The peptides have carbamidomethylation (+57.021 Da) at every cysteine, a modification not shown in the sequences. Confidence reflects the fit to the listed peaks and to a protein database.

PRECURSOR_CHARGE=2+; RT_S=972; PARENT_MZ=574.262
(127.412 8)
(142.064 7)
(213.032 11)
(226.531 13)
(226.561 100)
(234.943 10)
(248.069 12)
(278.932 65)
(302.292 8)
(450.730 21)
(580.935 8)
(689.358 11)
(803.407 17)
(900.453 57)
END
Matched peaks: 689.358 y7, 803.407 y8, 900.453 y9, 450.730 y9(2+), 248.069 b2
Candidate: SCPNGAISGER (confidence 90%)
Theoretical neutral mass: 1146.5088 Da
Intensity explained: 34%
Bonds covered: 3 of 10
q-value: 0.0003
Protein: Iron-hydrogenase subunit beta (SAMN02745226_00747, A0A1M7SCM6)
Order not shown by the fragments: S1-C2, G5-R11

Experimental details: Sampled organism(s): Fervidobacterium gondwanense DSM 13020. Recorded for this sample: strain: DSM 13020; genome: CP126501. Proteolytic enzyme: trypsin. Instrument for these spectra: Orbitrap Exploris 480.